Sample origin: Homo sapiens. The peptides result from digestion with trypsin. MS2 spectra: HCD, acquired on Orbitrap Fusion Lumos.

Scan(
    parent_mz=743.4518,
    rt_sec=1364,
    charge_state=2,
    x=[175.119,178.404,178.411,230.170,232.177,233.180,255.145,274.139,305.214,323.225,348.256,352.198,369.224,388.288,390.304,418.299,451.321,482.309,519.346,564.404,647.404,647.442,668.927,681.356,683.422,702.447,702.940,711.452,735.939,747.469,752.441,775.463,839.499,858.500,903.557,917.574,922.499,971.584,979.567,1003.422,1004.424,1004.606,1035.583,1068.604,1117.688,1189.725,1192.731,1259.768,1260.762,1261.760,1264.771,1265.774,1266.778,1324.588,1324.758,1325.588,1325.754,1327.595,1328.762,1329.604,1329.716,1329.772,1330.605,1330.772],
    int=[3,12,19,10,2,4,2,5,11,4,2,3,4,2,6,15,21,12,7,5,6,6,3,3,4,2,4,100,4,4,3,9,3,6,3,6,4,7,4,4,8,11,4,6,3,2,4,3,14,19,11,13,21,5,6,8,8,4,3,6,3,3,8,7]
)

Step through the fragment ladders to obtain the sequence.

A precursor at m/z 743.4518 with charge 2+ means a neutral mass of 1484.889 Da.

y ladder, starting at 19.018 for water plus a proton, read from the C-terminus:
y1 451.321: +432.303 = K(+304.21)
y2 564.404: +113.083 = L/I
y4 839.499: +275.095 = a gap consistent with M(+15.99) + Q
y6 1068.604: +229.105 = a gap consistent with Q + T
Last y ion to MH+: 417.29 = L/I with the terminal +304.21

Stepping through the b ions from the N-terminus, beginning from a proton (1.007):
b1 418.299: +417.292 = L/I with the terminal +304.21
b2 519.346: +101.047 = T
b3 647.404: +128.058 = Q
b4 775.463: +128.059 = Q
b5 922.499: +147.036 = M(+15.99)
b6 1035.583: +113.084 = L/I
From the last b ion to the whole peptide (MH+ - H2O): 432.30 = K(+304.21)

Calculated mass 1484.888 Da; matched peptide [TMTpro]-LTQQM[Oxidation]IK[TMTpro]. Note that the steps do not separate L from I.

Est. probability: 99%
Labelled peaks:
mz,ion
451.321,y1
564.404,y2
839.499,y4
1068.604,y6
418.299,b1
519.346,b2
647.404,b3
775.463,b4
922.499,b5
1035.583,b6
647.442,y3-CH4SO
903.557,y5-CH4SO
1004.606,y6-CH4SO
858.500,b5-CH4SO
971.584,b6-CH4SO
390.304,a1
747.469,a4
711.452,prec-CH4SO^2
305.214,intact tag